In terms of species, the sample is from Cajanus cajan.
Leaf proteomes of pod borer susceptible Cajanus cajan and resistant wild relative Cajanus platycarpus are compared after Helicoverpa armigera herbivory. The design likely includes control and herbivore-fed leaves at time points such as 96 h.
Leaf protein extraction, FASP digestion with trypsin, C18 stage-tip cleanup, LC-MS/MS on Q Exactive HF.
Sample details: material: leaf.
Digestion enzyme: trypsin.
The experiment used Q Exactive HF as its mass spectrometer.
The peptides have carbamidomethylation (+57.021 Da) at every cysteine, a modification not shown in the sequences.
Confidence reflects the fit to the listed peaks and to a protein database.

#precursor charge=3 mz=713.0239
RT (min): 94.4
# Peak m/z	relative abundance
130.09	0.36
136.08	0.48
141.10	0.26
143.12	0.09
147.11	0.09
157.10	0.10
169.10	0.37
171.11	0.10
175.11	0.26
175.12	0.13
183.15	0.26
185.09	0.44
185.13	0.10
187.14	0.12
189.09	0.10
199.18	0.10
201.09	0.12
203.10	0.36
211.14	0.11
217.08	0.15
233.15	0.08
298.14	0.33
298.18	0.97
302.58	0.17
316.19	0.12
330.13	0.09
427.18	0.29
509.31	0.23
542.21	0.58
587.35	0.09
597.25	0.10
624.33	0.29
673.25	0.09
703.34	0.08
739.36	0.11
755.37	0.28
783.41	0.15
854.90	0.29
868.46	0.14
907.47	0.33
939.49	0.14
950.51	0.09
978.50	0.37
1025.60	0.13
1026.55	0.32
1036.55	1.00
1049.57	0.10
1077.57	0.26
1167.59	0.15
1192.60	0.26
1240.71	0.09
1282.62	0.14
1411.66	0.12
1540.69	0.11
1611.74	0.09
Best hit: TTILPAEEDMPAIMDSFKK
Conf.: 99%
Error: +0.7 ppm | Matched intensity: 67% | Cleavages seen: 15 of 18 | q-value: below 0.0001 | Species: Cajanus cajan | Neutral mass: 2136.050 Da
Peak annotations: {"130.09": "y1-NH3+", "141.10": "int(PA-CO)", "147.11": "y1+", "169.10": "int(PA)", "175.11": "a2+", "183.15": "int(LP-CO)", "185.09": "b2-H2O+", "185.13": "int(AI)", "201.09": "int(AE)", "203.10": "b2+", "211.14": "int(LP)", "298.14": "int(PAE)", "298.18": "b3-H2O+", "316.19": "b3+", "330.13": "int(AEE)", "427.18": "int(PAEE)", "509.31": "y4+", "542.21": "int(PAEED)", "624.33": "y5+", "673.25": "int(PAEEDM)", "755.37": "y6+", "854.90": "y15++", "868.46": "y7+", "939.49": "y8+", "1036.55": "y9+", "1167.59": "y10+", "1282.62": "y11+", "1411.66": "y12+", "1540.69": "y13+", "1611.74": "y14+"}